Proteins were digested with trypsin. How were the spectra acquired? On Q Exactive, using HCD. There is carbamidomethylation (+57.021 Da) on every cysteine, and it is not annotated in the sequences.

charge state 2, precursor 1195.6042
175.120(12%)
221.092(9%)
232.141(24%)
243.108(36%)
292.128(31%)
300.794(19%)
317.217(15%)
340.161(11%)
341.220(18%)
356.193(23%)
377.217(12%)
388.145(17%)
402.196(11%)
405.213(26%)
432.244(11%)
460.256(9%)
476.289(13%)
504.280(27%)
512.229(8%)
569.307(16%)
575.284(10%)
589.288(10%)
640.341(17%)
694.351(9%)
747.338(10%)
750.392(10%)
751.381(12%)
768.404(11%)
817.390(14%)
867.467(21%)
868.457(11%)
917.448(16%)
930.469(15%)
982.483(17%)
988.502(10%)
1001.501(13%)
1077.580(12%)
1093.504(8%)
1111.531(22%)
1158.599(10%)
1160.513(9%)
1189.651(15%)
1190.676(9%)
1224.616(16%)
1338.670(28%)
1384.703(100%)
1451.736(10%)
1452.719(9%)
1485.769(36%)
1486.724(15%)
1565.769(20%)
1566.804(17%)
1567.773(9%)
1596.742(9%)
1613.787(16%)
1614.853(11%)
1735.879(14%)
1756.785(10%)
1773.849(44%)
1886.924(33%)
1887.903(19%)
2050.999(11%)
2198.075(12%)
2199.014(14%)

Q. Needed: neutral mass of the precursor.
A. In daltons, 2389.194, from (m/z − 1.00728) × 2.

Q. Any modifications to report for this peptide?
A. No modifications to list.

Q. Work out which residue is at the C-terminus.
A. The residue is arginine (R).

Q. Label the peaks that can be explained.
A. 175.120 -> y1, 232.141 -> y2, 460.256 -> y4, 589.288 -> y5, 1158.599 -> y10, 1384.703 -> y12, 1485.769 -> y13, 1613.787 -> y14, 1773.849 -> y15, 1886.924 -> y16, 221.092 -> b2, 292.128 -> b3, 405.213 -> b4, 504.280 -> b5, 1756.785 -> y15-NH3, 988.502 -> b9-H2O, 2198.075 -> b20-H2O, 377.217 -> a4, 476.289 -> a5, 341.220 -> int GALV

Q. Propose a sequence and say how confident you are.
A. YGALVICQTPEQITNLEEVGR
Estimated confidence: 0.99

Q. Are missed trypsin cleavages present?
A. None were missed.

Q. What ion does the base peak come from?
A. The peak at m/z 1384.703 is y12: the last 12 residues (PEQITNLEEVGR), charge 1+.

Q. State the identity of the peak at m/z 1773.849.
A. Peak m/z 1773.849 -> y15: the last 15 residues (CQTPEQITNLEEVGR), charge 1+.